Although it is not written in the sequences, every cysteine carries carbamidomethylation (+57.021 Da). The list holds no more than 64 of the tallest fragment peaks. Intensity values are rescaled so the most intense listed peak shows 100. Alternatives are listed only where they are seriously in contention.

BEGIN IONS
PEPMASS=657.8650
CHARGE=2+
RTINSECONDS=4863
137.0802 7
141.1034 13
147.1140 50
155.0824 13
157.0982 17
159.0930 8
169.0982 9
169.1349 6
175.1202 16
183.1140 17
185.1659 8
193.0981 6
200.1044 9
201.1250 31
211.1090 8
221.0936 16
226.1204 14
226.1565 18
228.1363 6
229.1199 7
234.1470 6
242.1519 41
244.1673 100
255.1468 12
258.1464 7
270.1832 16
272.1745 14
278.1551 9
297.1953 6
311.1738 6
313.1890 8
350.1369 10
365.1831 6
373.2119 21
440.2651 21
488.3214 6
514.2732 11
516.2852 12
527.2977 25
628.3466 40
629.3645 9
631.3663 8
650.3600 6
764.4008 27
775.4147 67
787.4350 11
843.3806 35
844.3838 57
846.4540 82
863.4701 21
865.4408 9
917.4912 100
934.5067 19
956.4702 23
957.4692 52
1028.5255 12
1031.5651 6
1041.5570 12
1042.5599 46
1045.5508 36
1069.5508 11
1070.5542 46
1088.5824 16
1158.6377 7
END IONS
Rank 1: GVLQAAFTSPAPR
Est. probability: 99%
Not ruled out: none
Mods: none | Calculated monoisotopic mass: 1313.7092 Da | Mass error: +4.8 ppm | Matched intensity: 35% | Cleavages seen: 10 of 12 | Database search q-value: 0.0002
Peak identities:
157.0982  b2
175.1202  y1
255.1468  y2-NH3
270.1832  b3
272.1745  y2
313.1890  int(LQA)
440.2651  y4
514.2732  y10-H2O^2
527.2977  y5
628.3466  y6
775.4147  y7
846.4540  y8
917.4912  y9
1028.5255  y10-NH3
1045.5508  y10
1158.6377  y11
Probably co-isolated: EVGPAVNNFLEK (2+, m/z 658.85): y1 147.1140, b2 229.1199, y5 650.3600, y6 764.4008, y7 863.4701, y8 934.5067, y9 1031.5651, y10 1088.5824

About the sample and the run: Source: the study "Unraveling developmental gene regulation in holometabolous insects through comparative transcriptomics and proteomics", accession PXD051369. The analysed material came from Bombyx mori. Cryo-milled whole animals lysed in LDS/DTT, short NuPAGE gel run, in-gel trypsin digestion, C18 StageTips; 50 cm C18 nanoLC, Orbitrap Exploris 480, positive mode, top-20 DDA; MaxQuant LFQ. The sample: material: whole animal; time: egg, freshly laid (white); stage: egg. enzyme=trypsin. Which instrument and fragmentation? Orbitrap Exploris 480 and HCD.